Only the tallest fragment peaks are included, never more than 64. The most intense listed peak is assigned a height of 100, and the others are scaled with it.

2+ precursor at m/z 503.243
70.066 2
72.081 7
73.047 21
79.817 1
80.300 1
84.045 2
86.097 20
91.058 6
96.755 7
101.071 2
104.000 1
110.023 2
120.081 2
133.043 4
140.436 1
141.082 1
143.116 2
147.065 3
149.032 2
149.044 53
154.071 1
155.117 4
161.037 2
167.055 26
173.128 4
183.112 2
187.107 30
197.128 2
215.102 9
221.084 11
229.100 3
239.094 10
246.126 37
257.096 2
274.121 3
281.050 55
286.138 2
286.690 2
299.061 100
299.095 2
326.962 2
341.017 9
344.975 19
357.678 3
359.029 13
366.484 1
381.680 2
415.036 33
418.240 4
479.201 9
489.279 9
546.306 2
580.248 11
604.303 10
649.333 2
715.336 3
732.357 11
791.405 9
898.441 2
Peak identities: [(418.240, "y4"), (489.279, "y5"), (604.303, "y6"), (732.357, "y7"), (274.121, "b2"), (715.336, "y7-NH3"), (357.678, "y7-H2O++"), (133.043, "a1"), (246.126, "a2"), (72.081, "Imm-V"), (84.045, "Imm-Q-NH3"), (86.097, "Imm-L/I"), (101.071, "Imm-Q")]
Candidate sequences:
- C(+57.02)LQDAGVSR (0.99)
Modified residues: carbamidomethylation on C1
Molecular formula: C39H68N14O15S
Calculated mass: 1004.4709 Da
Share of listed intensity explained: 19%
Bonds covered: 4 of 8
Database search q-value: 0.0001

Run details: Biological source: Trichoplax sp. H2. Conditions of this sample: material: whole animals. Protease used: trypsin. Mass spectrometer Q Exactive, fragmentation HCD.